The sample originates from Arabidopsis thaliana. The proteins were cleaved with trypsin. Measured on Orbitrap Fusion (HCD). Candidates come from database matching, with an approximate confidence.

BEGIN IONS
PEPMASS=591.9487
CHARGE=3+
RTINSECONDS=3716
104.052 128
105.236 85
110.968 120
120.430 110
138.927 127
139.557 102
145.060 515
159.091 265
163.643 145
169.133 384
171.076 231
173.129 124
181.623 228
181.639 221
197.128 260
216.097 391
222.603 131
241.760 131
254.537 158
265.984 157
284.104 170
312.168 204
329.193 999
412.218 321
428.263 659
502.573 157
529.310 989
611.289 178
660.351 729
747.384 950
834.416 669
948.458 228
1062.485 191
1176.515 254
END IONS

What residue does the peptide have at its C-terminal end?
Arginine, symbol R.

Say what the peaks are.
* 104.052 = immonium M
* 145.060 = b2
* 159.091 = immonium W
* 169.133 = internal-PV-CO
* 197.128 = internal-PV
* 216.097 = b3
* 312.168 = y3-NH3
* 329.193 = y3
* 412.218 = b5
* 428.263 = y4
* 529.310 = y5
* 660.351 = y6
* 747.384 = y7
* 834.416 = y8
* 948.458 = y9

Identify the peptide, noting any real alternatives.
SGAPVWNNNSSMTVGPR [high]

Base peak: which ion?
The identity of the m/z 329.193 peak is y3: the last 3 residues (GPR), charge 1+.